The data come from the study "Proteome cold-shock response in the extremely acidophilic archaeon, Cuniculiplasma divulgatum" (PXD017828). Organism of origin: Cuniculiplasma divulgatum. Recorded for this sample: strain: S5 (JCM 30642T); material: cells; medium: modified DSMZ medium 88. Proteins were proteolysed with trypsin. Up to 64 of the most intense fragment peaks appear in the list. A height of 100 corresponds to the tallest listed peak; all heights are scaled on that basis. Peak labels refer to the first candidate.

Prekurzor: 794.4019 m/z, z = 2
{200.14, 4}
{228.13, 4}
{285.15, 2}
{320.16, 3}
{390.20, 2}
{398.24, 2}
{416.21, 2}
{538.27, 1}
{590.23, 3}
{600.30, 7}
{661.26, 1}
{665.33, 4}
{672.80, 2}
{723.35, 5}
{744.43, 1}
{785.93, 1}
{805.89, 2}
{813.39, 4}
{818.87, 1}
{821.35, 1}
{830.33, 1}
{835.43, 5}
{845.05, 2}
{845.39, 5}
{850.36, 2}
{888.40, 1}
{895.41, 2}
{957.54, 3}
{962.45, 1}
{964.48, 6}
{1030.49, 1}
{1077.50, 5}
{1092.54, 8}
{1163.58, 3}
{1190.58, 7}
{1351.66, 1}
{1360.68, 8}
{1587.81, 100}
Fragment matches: [(416.21, "y4"), (600.30, "y6 +PS"), (962.45, "y9 +NTF"), (1077.50, "y10 +D"), (1190.58, "y11 +I"), (1360.68, "y13 +GL"), (228.13, "b2 +NI"), (285.15, "b3 +G"), (398.24, "b4 +L"), (723.35, "b7-NH3"), (200.14, "a2")]
Possible sequences:
#1 NIGLIDNTFPSPDGK | 0.99
Modifications: none
Chemical formula: C70H110N18O24
Calculated mass: 1586.7940 Da
Precursor error: -3.0 ppm
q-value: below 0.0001
Neutral mass: 1586.789 Da
Order taken from the database: N1-I2, N7-F9, P10-S11, P12-K15